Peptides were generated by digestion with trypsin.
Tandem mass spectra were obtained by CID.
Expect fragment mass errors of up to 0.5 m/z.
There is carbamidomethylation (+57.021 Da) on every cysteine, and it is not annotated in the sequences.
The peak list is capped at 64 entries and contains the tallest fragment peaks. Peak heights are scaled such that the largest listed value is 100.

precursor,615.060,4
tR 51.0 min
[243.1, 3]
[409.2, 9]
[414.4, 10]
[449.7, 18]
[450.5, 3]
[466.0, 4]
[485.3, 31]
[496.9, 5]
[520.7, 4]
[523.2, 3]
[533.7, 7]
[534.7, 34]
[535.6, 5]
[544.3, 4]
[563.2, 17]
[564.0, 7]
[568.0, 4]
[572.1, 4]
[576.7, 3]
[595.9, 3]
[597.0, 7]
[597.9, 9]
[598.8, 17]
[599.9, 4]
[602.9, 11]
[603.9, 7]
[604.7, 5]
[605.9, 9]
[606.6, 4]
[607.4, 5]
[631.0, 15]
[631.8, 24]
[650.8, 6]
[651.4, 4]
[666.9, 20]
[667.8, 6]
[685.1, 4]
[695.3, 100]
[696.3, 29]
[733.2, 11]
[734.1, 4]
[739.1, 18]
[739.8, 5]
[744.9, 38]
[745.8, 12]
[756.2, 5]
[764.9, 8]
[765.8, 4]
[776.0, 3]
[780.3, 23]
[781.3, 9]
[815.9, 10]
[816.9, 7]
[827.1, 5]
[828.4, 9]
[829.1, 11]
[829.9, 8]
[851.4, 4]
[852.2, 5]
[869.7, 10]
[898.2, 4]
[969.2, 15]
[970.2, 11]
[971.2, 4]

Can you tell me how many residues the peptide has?
Residue count: 24.

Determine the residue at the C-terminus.
Lysine, i.e. K.

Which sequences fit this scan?
IEEEIAAAAAVGAGGFALHEHHEK
Match confidence: fairly confident, 90%

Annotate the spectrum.
243.1	b2
414.4	b8++
485.3	b10++
534.7	b11++
563.2	b12++
598.8	b13++
602.9	y10++
666.9	y12++
695.3	y13++
739.1	y22+++
744.9	y14++
764.9	b17++
780.3	y15++
815.9	y16++
851.4	y17++

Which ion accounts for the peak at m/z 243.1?
The annotation at m/z 243.1 is b2, which stands for the first 2 residues (IE), charge 1+.

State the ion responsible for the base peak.
At m/z 695.3: y13++, corresponding to the last 13 residues (GAGGFALHEHHEK), charge 2+.